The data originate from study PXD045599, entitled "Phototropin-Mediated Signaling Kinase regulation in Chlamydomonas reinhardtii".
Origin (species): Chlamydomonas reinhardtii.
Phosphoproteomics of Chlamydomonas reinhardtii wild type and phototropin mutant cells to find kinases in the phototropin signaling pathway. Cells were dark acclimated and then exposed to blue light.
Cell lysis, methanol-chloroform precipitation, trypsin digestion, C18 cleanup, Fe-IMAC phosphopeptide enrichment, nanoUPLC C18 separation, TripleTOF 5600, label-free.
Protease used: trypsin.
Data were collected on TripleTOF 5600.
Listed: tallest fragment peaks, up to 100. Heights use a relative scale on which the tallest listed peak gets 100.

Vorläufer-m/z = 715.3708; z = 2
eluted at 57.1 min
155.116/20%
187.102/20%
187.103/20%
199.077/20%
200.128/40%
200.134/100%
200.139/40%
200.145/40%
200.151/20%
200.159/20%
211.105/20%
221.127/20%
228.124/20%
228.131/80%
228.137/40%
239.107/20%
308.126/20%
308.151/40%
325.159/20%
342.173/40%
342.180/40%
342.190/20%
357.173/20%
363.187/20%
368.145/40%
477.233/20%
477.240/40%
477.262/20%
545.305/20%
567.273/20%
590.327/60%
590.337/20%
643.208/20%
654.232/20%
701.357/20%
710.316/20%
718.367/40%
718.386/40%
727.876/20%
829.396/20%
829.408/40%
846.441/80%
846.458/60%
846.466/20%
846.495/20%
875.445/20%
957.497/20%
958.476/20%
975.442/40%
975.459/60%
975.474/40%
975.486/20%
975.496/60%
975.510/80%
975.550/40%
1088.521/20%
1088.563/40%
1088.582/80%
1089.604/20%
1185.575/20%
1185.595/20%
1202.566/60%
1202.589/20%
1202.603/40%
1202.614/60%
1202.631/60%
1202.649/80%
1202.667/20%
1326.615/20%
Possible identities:
#1 NINIEQQINTSR, probability 0.99
Elemental formula: C58H100N20O22; Calculated monoisotopic mass: 1428.7321 Da; Bonds covered: 7 of 11; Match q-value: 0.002; Species: Chlamydomonas reinhardtii; Specificity: one end was not made by the enzyme
Fragment ions:
y_4	477.240
y_5	590.327
y_6	718.386
y_7	846.441
y_8	975.486
y_9	1088.563
y_10	1202.614
b_2	228.137
b_3	342.180
y_6-NH3	701.357
y_7-NH3	829.408
y_8-NH3	958.476
y_10-NH3	1185.595
b_2-NH3	211.105
b_5-NH3	567.273
a_2	200.139